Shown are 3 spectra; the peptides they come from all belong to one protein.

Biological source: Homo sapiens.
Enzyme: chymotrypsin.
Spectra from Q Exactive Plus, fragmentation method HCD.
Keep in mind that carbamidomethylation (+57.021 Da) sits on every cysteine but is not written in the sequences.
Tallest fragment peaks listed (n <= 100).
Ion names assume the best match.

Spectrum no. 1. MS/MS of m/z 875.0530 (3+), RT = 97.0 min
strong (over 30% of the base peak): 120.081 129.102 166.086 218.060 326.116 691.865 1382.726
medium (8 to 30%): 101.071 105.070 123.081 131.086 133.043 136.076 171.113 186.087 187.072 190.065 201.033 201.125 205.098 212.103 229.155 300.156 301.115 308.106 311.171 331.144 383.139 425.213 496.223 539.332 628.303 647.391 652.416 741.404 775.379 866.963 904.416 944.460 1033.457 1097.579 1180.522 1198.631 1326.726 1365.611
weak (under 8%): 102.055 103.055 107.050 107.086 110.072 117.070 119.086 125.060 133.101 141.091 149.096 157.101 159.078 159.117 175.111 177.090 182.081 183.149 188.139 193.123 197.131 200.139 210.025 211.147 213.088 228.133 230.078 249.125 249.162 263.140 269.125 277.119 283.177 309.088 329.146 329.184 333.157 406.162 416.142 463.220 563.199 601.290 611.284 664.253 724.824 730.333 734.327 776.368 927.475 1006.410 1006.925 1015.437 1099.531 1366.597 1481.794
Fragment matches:
166.09  y1 +F
326.12  y2 +C
383.14  y3 +G
496.22  y4 +I
200.14  b2 +KA
329.18  b3 +E
628.30  b6 +NGQ
775.38  b7 +F
904.42  b8 +E
1033.46  b9 +E
1180.52  b10 +F
1365.61  b12 +GQ
308.11  y2-H2O
311.17  b3-H2O
425.21  b4-H2O
611.28  b6-NH3
1015.44  b9-H2O
724.82  b13-H2O++
1006.41  b18-NH3++
301.12  internal ENG
329.15  internal NDV
331.14  internal IGC
333.16  internal GQF
406.16  internal FEE
416.14  internal GEND
101.07  Imm-Q
102.06  Imm-E
120.08  Imm-F
133.04  Imm-C(cam)
Peptide matches: {"KAENGQFEEFGQTFGENDVIGCF": "firm"}

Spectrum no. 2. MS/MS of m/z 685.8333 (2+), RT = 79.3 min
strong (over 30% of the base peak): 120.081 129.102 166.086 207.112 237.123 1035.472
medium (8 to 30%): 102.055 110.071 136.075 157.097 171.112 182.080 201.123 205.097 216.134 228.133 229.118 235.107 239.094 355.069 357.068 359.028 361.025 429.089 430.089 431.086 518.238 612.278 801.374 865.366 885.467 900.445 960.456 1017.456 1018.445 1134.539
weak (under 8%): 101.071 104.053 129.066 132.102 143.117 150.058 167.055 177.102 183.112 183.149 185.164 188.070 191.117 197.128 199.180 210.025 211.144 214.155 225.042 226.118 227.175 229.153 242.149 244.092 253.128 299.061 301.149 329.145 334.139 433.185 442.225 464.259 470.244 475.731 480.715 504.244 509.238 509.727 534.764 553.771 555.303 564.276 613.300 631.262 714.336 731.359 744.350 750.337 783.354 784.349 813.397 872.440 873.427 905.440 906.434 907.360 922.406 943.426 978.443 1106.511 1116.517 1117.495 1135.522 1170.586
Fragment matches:
166.09  y1 +F
237.12  y2 +A
235.11  b2 +SF
564.28  b5 +SKN
750.34  b7 +GE
865.37  b8 +D
433.19  b8++
978.44  b9 +L
1035.47  b10 +G
518.24  b10++
1134.54  b11 +V
1017.46  b10-H2O
1018.45  b10-NH3
509.24  b10-H2O++
509.73  b10-NH3++
1116.52  b11-H2O
207.11  a2
129.10  internal GV-CO
143.12  internal LG-CO
157.10  internal GV
171.11  internal LG
201.12  internal DL-CO
216.13  internal SK
228.13  internal GVA
229.12  internal DL
102.06  Imm-E
120.08  Imm-F
Peptide matches: {"SFSKNGEDLGVAF": "firm"}

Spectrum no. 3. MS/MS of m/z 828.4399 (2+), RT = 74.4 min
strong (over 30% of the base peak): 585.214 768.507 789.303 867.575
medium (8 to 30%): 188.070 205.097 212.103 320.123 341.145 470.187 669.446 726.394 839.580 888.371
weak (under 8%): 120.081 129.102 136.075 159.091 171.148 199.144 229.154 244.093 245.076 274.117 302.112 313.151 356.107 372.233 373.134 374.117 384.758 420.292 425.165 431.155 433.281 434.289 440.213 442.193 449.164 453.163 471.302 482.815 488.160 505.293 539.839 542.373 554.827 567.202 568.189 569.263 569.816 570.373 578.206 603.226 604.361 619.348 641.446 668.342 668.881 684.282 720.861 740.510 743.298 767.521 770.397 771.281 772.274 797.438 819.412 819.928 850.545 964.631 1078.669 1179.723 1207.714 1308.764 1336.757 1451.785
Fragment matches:
205.10  y1 +W
320.12  y2 +D
449.16  y3 +E
578.21  y4 +E
789.30  y6 +PN
888.37  y7 +V
372.23  b3 +SRK
471.30  b4 +V
570.37  b5 +V
669.45  b6 +V
768.51  b7 +V
384.76  b7++
867.58  b8 +V
434.29  b8++
964.63  b9 +P
482.82  b9++
1078.67  b10 +N
539.84  b10++
1207.71  b11 +E
604.36  b11++
1336.76  b12 +E
668.88  b12++
1451.79  b13 +D
726.39  b13++
302.11  y2-H2O
431.16  y3-H2O
772.27  y6-NH3
850.55  b8-NH3
542.37  a5
641.45  a6
740.51  a7
839.58  a8
1179.72  a11
1308.76  a12
819.93  precursor-NH3++
171.15  internal VV-CO
199.14  internal VV
212.10  internal PN
244.09  internal NE
245.08  internal ED
341.15  internal PNE
356.11  internal EED-H2O
373.13  internal NEE
374.12  internal EED
440.21  internal VPNE
470.19  internal PNEE
488.16  internal NEED
585.21  internal PNEED
159.09  Imm-W
Peptide matches: {"SRKVVVVVPNEEDW": "firm"}

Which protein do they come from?
Heterogeneous nuclear ribonucleoprotein U-like protein 2 (HNRNPUL2, Q1KMD3).

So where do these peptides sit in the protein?
KAENGQFEEFGQTFGENDVIGCF (342-364), SFSKNGEDLGVAF (375-387), SRKVVVVVPNEEDW (556-569).

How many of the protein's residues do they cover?
Coverage = 50/747 residues = 7%.